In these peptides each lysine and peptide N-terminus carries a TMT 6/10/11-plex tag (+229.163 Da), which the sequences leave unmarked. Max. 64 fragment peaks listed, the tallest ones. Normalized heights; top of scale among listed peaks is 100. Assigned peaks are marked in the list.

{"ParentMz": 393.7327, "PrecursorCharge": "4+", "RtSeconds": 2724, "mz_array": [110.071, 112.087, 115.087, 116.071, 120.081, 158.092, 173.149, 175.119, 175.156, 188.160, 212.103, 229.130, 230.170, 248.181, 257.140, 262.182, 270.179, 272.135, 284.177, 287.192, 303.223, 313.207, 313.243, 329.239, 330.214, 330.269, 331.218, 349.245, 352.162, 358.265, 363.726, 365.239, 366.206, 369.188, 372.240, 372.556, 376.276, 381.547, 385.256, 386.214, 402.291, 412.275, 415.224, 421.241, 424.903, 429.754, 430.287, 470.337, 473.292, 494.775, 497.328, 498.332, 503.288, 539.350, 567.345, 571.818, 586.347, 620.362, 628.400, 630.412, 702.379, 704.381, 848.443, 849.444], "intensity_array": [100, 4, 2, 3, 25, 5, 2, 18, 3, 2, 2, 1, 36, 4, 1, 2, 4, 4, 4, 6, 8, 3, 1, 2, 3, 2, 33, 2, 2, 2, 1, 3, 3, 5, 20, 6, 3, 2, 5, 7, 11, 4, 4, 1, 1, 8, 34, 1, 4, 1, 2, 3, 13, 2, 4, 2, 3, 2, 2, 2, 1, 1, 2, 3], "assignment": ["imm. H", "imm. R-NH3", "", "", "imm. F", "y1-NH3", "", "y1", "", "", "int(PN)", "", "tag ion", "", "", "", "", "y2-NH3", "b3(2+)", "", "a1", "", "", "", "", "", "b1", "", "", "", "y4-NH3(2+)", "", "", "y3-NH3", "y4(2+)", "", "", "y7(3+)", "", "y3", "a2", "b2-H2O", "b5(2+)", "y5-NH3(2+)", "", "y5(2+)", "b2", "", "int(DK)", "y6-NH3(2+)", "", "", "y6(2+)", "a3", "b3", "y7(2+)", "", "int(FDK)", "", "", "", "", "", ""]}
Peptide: TVHFDKPNR (confidence 0.99)
Modified residues: only the fixed ones | Chemical formula: C65[13C]8H116N18[15N]2O18 | Calculated monoisotopic mass: 1570.8986 Da | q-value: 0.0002 | Protein: RAB11-binding protein RELCH (RELCH, Q9P260) | Protein positions: 475-483 | Neutral mass: 1570.902 Da

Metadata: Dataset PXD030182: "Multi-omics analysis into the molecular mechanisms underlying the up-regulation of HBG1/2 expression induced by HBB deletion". The sample was prepared from Homo sapiens. Sample conditions: strain: HUDEP2; material: cells; mixed conditions: wild type and HBB knockout. Digested with trypsin. The mass spectrometer used was LTQ Orbitrap, with HCD as the fragmentation method.